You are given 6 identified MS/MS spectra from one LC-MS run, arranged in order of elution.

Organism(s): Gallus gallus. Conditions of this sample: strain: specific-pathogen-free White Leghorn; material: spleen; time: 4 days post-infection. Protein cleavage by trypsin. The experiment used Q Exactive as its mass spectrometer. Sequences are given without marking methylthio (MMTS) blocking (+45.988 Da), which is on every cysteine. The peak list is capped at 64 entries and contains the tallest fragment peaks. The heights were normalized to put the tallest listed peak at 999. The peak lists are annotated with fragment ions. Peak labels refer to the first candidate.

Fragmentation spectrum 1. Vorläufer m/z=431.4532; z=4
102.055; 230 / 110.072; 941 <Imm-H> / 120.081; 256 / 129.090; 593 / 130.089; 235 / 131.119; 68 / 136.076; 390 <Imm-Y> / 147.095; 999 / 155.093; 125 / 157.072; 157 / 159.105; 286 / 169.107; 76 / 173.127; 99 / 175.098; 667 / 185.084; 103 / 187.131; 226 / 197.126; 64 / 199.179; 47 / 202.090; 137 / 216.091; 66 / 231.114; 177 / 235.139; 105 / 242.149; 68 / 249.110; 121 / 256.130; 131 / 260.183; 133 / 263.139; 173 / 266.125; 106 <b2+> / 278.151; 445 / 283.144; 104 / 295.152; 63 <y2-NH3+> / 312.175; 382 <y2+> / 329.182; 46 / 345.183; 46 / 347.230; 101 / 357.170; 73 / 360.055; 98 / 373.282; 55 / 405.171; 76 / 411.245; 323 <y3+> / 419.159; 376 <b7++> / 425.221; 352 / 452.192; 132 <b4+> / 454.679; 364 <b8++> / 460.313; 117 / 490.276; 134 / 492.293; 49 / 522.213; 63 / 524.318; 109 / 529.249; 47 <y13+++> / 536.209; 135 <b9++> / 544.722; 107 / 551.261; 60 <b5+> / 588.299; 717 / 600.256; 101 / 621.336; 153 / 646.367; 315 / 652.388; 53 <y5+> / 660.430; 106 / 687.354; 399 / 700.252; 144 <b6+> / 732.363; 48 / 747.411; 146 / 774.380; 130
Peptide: HQADVCHAYQIVHR
Assignment confidence: confident, 99%
Runners-up: none found

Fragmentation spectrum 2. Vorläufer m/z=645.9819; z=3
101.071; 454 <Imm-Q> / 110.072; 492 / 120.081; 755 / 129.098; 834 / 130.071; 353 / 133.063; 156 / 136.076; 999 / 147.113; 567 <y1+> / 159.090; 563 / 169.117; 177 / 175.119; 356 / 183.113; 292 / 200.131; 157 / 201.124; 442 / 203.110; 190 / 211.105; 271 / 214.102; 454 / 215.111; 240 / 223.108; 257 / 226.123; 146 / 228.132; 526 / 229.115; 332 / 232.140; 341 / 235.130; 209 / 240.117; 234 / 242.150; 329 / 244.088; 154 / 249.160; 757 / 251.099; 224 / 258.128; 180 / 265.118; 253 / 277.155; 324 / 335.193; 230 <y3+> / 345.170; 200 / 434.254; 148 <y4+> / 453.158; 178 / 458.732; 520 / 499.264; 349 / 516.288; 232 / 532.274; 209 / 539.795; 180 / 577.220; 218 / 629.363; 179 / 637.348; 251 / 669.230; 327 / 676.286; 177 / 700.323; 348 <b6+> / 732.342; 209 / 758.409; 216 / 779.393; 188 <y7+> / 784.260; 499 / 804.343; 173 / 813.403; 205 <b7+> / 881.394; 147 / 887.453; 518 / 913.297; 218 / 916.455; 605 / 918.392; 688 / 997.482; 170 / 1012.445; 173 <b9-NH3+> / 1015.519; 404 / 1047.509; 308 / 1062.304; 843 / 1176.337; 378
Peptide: KGEEQQLTDQMDVVTSK
Assignment confidence: probable, 90%
Runners-up: none found
Probably co-isolated: YLQEEININR, charge 2, m/z 646.34; its peaks: 175.119 (y1+) | 277.155 (b2+) | 516.288 (y4+) | 758.409 (y6+) | 887.453 (y7+) | 1015.519 (y8+)

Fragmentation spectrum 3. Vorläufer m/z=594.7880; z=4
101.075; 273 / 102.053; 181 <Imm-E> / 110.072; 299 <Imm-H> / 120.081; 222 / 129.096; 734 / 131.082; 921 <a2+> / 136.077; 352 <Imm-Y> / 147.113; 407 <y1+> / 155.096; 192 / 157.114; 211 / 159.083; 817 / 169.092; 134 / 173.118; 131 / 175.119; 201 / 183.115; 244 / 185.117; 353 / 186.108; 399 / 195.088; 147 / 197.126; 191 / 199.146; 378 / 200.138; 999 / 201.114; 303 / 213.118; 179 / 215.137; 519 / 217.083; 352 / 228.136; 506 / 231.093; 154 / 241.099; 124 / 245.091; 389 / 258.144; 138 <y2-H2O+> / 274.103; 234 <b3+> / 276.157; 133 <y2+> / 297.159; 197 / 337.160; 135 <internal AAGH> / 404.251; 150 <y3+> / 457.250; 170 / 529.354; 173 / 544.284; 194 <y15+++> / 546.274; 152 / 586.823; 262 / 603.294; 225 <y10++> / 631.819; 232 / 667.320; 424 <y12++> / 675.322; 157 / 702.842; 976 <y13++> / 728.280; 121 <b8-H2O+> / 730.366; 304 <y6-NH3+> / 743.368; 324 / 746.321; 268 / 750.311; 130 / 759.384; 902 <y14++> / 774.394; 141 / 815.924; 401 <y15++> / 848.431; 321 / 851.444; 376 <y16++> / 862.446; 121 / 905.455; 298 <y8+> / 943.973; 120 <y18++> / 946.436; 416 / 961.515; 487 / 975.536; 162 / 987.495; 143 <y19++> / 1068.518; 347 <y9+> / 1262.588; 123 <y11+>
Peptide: SADESGQALLAAGHYASDEVKEK
Assignment confidence: confident, 99%
Runners-up: none found

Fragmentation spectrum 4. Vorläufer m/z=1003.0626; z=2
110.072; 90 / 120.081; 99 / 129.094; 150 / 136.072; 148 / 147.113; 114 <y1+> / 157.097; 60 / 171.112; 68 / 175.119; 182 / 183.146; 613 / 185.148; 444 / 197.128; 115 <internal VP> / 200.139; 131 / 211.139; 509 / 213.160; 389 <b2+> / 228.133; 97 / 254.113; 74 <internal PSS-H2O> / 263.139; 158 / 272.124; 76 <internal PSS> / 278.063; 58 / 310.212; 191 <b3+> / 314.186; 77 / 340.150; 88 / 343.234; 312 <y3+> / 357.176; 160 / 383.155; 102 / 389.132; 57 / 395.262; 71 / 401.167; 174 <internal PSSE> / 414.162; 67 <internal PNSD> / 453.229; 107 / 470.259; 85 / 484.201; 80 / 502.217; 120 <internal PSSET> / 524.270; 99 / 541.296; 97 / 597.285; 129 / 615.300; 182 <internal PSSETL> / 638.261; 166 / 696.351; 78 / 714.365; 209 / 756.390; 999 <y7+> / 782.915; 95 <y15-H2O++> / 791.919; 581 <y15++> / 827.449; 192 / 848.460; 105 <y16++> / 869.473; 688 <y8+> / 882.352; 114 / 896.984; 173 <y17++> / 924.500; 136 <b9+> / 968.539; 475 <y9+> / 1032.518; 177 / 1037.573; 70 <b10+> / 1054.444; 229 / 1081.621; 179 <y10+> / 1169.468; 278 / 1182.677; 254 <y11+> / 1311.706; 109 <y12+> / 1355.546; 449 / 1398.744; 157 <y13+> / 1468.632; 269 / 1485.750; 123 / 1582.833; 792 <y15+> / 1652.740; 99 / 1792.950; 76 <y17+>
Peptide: IVPLPSSETLVLPNSDPVK
Assignment confidence: confident, 99%
Runners-up: none found

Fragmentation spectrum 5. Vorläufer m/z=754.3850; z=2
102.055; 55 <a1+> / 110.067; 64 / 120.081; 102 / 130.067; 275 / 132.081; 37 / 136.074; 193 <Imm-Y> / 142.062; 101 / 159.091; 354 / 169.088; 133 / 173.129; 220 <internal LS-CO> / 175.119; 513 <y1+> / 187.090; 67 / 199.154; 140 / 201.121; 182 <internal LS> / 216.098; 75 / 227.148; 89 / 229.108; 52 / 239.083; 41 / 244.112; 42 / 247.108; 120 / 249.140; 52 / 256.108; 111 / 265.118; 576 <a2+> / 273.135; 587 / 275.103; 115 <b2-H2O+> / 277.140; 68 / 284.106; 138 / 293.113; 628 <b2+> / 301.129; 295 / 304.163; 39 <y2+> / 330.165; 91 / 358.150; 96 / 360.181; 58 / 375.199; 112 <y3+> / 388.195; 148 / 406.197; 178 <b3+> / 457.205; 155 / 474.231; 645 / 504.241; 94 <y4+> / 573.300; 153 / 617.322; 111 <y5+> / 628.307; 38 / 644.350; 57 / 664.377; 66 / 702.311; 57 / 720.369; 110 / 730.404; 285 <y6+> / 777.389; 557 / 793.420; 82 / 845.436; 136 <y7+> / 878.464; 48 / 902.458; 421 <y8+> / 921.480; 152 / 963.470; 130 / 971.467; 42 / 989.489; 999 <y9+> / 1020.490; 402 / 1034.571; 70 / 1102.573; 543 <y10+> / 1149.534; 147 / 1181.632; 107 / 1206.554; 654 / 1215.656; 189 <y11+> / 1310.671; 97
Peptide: EYLLSGDLLEAER
Assignment confidence: confident, 99%
Runners-up: none found
Probably co-isolated: NWGEGWGFVPSDR, charge 2, m/z 753.84; its peaks: 301.129 (b2+) | 358.150 (b3+) | 474.231 (y4+) | 573.300 (y5+) | 720.369 (y6+) | 777.389 (y7+) | 963.470 (y8+) | 1020.490 (y9+) | 1149.534 (y10+) | 1206.554 (y11+)

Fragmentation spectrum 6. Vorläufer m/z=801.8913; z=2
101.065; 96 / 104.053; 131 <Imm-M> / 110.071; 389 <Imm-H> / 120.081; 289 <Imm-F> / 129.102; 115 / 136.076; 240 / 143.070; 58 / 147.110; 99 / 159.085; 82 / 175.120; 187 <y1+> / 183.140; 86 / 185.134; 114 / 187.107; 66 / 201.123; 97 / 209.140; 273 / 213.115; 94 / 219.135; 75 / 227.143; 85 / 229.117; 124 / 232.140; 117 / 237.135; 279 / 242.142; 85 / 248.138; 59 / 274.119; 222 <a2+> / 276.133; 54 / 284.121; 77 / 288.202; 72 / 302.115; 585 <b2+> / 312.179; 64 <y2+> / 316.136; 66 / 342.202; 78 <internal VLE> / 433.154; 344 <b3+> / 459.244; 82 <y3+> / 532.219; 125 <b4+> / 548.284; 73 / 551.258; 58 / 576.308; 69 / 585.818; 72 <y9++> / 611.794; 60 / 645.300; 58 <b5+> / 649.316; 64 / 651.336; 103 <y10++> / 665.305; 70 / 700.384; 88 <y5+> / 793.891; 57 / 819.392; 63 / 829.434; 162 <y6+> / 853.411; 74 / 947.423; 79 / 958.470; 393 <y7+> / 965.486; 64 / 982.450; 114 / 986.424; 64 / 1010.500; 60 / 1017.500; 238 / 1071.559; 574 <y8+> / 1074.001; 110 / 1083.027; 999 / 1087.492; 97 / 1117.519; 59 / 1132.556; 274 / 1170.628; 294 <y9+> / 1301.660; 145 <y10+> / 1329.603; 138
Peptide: DWMVLEEQLFHR
Assignment confidence: confident, 99%
Runners-up: none found